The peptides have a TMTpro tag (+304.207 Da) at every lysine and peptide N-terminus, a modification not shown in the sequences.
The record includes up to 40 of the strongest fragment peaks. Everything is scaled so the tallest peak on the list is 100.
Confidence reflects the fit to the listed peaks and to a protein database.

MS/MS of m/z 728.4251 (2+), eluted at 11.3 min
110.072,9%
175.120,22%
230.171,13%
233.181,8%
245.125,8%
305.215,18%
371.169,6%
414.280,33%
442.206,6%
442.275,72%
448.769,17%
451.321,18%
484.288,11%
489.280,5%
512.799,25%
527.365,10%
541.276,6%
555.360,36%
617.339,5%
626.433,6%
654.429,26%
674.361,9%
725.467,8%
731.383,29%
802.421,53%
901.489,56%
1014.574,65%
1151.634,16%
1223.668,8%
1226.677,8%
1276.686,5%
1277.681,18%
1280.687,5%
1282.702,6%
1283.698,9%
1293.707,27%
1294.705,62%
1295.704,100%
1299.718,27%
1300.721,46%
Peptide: HLVAGGGAGAVSR 0.99
Modified residues: only the fixed ones
Chemical formula: C56[13C]7H107N19[15N]2O18
Share of listed intensity explained: 57%
Backbone bonds with an ion: 10 of 12
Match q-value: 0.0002
From protein: Mitochondrial adenyl nucleotide antiporter SLC25A25 (Slc25a25, A2ASZ8)
Observed mass: 1454.836 Da
What each peak is: 175.12: y1; 489.28: y5; 617.34: y7; 674.36: y8; 731.38: y9; 802.42: y10; 901.49: y11; 1014.57: y12; 442.28: b1; 555.36: b2; 654.43: b3; 725.47: b4; 448.77: b7^2+; 484.29: b8^2+; 512.80: b9^2+; 245.13: y2-NH3; 414.28: a1; 527.37: a2; 626.43: a3; 110.07: Imm-H; 305.22: whole tag

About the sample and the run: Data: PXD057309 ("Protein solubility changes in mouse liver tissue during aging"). organism=Mus musculus. The study examines how protein solubility changes in mouse liver with age, profiling soluble and insoluble (insolubilome) protein fractions. Liver tissue fractions from mice of different ages were TMT 18-plex labelled, pooled and fractionated, so each run holds all conditions. Conditions of this sample: run type: fraction series; material: liver; fraction: 40. enzyme=trypsin. Acquisition details: instrument Orbitrap Exploris 480, fragmentation HCD.